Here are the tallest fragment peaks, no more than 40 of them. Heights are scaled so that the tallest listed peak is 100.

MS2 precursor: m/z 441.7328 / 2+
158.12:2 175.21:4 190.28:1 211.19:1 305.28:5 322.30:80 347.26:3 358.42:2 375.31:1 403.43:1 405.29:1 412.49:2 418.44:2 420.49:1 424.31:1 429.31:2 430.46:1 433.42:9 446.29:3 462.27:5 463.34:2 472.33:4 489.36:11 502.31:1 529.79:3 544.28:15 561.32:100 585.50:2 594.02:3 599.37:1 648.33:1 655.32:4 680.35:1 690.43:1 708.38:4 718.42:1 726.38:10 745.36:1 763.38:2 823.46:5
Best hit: RAFADFR
Confidence in the match: confident, 99%
Elemental formula: C40H59N13O10
Error: +0.3 ppm
Bond coverage: 5 of 6
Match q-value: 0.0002
Peaks accounted for:
175.21: y1
305.28: y2-NH3
322.30: y2
347.26: a3
429.31: b4-NH3
446.29: b4
544.28: b5-NH3
561.32: b5
655.32: y5
726.38: y6

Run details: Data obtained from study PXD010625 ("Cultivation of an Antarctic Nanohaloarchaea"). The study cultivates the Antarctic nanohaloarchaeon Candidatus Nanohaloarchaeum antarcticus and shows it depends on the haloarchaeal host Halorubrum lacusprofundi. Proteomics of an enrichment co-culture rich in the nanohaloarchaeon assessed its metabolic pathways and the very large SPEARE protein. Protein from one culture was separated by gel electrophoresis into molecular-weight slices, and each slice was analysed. Cell pellet bead-beaten in RIPA buffer; proteins separated on 3-8% Tris-acetate gel, silver-stained, sliced by size range, reduced, alkylated, trypsin-digested in gel; nanoLC-MS/MS on Orbitrap Fusion Lumos. Experimental condition: run type: fraction series; organism: Candidatus Nanohaloarchaeum antarcticus with Halorubrum lacusprofundi (enrichment co-culture); material: cells (whole cell protein extract); extract: SDS-PAGE gel slice, in-gel trypsin digest; fraction: gel slice below 52 kDa. The proteins were cleaved with trypsin. Note that the instrument was Orbitrap Fusion Lumos. Fragments were measured at unit resolution, so match them within 0.5 m/z.